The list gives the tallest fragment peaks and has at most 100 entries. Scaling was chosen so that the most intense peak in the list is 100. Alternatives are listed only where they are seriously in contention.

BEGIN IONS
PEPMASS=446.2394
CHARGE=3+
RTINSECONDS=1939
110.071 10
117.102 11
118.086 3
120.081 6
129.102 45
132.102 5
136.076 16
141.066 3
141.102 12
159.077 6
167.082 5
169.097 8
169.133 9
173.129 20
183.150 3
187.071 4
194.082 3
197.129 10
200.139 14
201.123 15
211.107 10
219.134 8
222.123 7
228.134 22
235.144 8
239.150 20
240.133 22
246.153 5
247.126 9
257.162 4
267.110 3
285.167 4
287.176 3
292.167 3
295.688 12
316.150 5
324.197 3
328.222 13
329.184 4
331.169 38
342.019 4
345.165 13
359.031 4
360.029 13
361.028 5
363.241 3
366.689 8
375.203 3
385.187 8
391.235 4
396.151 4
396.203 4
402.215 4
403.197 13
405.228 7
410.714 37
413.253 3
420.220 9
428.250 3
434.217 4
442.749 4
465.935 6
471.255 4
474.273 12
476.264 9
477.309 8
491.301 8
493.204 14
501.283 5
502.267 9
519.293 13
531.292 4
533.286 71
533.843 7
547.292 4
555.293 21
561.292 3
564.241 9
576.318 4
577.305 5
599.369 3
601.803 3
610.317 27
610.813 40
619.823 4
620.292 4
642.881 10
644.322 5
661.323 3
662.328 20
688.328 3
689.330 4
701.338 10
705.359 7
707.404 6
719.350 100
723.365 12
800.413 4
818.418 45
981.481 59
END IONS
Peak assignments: 118.086 y1 | 136.076 imm. Y | 159.077 internal GE-CO | 187.071 internal GE | 200.139 a2 | 211.107 b2-NH3 | 228.134 b2 | 257.162 internal QK | 285.167 internal GAR | 292.167 internal KY | 391.235 internal KYV | 405.228 y3 | 476.264 y4 | 491.301 a4 | 501.283 b4-H2O | 502.267 b4-NH3 | 519.293 b4 | 533.286 y5 | 555.293 y10²⁺ | 601.803 b11-NH3²⁺ | 610.317 b11²⁺ | 610.813 y11-NH3²⁺ | 644.322 y6-H2O | 662.328 y6 | 701.338 y7-H2O | 719.350 y7 | 800.413 y8-H2O | 818.418 y8 | 981.481 y9
Best hit: VQKYVGEGARMV
P(correct): 99%
Molecular formula: C58H97N17O17S | Monoisotopic mass: 1335.6969 Da | Intensity explained: 47% | Cleavages seen: 9 of 11 | Protein match: 26S proteasome regulatory subunit 7 (PSMC2, P35998) | Location: 246-257 | Protein's organism: Homo sapiens | Neutral mass: 1335.696 Da

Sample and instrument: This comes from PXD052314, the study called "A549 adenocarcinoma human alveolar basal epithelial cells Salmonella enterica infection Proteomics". Species in the dataset: Escherichia coli and Homo sapiens. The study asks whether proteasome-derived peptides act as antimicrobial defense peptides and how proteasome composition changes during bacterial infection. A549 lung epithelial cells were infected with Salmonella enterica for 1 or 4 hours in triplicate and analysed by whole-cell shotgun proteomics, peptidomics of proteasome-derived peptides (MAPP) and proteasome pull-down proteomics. Take into account that no protease digestion was applied to these peptides. The instrument was Orbitrap Exploris 480, and the fragmentation method was HCD.